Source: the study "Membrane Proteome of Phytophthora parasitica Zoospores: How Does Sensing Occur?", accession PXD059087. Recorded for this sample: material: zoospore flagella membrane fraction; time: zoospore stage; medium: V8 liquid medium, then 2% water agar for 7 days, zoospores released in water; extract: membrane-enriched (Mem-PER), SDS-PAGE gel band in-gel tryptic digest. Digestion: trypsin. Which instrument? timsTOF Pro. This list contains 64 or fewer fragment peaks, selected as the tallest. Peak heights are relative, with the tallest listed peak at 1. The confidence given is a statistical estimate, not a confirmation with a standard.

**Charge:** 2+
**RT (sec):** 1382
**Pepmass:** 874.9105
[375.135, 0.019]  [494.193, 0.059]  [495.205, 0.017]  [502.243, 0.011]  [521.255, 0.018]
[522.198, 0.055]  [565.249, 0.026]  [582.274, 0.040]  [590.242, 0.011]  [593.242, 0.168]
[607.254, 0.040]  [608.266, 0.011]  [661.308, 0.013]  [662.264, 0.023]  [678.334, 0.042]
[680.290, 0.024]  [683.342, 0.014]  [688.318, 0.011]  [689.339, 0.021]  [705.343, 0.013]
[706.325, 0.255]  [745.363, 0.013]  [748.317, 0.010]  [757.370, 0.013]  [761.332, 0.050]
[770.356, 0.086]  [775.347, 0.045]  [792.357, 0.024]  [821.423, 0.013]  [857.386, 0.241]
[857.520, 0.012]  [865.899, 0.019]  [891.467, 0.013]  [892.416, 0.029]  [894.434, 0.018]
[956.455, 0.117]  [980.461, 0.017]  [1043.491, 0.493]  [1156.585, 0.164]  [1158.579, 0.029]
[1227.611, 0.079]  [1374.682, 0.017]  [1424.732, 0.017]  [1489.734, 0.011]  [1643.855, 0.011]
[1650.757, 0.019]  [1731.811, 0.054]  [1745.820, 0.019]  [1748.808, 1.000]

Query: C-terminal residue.
The residue is lysine (K).

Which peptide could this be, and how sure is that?
1. VC(cam)N(deam)FAISVSSTSSSSSK | secure

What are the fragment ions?
375.135 b3+
522.198 b4+
565.249 y6-NH3+
582.274 y6+
593.242 b5+
678.334 a6+
688.318 b6-H2O+
706.325 b6+
745.363 y15++
770.356 y8+
775.347 b7-H2O+
857.386 y9+
865.899 parent-H2O++
892.416 b8+
956.455 y10+
1043.491 y11+
1156.585 y12+
1227.611 y13+
1374.682 y14+
1748.808 parent+

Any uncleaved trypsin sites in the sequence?
None.

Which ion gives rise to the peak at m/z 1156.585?
The identity of the m/z 1156.585 peak is y12+: the last 12 residues (ISVSSTSSSSSK), charge 1+.

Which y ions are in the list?
y6, y8, y9, y10, y11, y12, y13, y14 and y15.